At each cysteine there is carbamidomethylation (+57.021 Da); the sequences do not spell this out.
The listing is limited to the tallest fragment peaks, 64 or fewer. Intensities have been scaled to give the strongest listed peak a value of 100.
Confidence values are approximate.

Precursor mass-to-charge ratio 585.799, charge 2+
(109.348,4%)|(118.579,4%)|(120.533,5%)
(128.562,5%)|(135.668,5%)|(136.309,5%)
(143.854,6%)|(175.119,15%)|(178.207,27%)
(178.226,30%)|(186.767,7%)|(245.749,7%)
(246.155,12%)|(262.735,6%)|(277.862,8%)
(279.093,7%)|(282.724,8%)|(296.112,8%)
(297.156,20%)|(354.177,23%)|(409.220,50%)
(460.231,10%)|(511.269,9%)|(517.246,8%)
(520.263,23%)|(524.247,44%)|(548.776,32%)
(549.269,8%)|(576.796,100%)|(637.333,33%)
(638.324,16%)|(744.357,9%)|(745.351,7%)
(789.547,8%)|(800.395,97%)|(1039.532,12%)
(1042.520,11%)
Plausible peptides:
* QK(gg)YLDYAR, confident
Modified residues: a diglycine remnant of ubiquitin on K2 | Chemical formula: C52H79N15O16 | Intensity explained: 56% | From protein: Melanoma-associated antigen D2 (MAGED2, Q9UNF1) | Position in protein: 423-430 | Organism: Homo sapiens
Ion assignments:
(109.348,4%) "?"|(118.579,4%) "?"|(120.533,5%) "?"
(128.562,5%) "?"|(135.668,5%) "?"|(136.309,5%) "?"
(143.854,6%) "?"|(175.119,15%) "y1+"|(178.207,27%) "?"
(178.226,30%) "?"|(186.767,7%) "?"|(245.749,7%) "?"
(246.155,12%) "y2+"|(262.735,6%) "?"|(277.862,8%) "?"
(279.093,7%) "?"|(282.724,8%) "?"|(296.112,8%) "?"
(297.156,20%) "?"|(354.177,23%) "b2-NH3+"|(409.220,50%) "y3+"
(460.231,10%) "?"|(511.269,9%) "?"|(517.246,8%) "b3-NH3+"
(520.263,23%) "?"|(524.247,44%) "y4+"|(548.776,32%) "?"
(549.269,8%) "?"|(576.796,100%) "prec-H2O++"|(637.333,33%) "y5+"
(638.324,16%) "?"|(744.357,9%) "?"|(745.351,7%) "b5-NH3+"
(789.547,8%) "?"|(800.395,97%) "y6+"|(1039.532,12%) "?"
(1042.520,11%) "?"

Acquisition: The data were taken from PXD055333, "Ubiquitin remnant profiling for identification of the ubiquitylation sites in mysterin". Sample: Homo sapiens. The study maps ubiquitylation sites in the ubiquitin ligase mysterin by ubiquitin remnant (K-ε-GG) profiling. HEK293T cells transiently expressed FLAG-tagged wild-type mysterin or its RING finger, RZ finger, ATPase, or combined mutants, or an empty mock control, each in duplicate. Experimental condition: strain: HEK293T; material: cells; extract: K-ε-GG ubiquitin remnant peptide enrichment. Proteins were cut into peptides with trypsin. Instrument = Orbitrap Fusion Lumos; fragmentation = HCD.